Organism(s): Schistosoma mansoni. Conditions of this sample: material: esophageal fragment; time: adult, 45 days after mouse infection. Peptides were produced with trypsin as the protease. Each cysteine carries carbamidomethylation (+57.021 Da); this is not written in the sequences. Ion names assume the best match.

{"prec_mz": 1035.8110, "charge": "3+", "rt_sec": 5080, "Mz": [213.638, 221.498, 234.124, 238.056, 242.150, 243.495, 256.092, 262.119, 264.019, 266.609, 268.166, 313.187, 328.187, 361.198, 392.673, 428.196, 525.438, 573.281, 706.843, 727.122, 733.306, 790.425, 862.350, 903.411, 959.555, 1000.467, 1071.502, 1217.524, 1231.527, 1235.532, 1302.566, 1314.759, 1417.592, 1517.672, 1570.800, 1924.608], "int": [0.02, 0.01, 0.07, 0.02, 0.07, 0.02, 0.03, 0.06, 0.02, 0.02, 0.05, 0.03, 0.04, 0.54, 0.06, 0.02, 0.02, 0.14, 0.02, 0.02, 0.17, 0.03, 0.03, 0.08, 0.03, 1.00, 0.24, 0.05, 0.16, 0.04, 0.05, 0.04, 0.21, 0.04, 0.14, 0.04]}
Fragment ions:
mz,ion
234.12,a2
242.15,internal GIA
262.12,b2
268.17,internal PGL
313.19,internal AIGA
328.19,internal LVD
361.20,y2
428.20,internal PGLC
573.28,y4
733.31,y5
903.41,y7
1000.47,y8
1071.50,y9
1217.52,b11-H2O
1231.53,y10
1235.53,b11
1302.57,y11
1417.59,y12
Suggested sequence: NFTTDWNDGIAIGALVDACAPGLCPDWR (highly likely)
Calculated mass: 3104.4120 Da; Precursor error: -0.3 ppm; Intensity explained: 84%; Order not shown by the fragments: N1-F2, T3-A11, I12-V16, G22-L23, P25-D26, W27-R28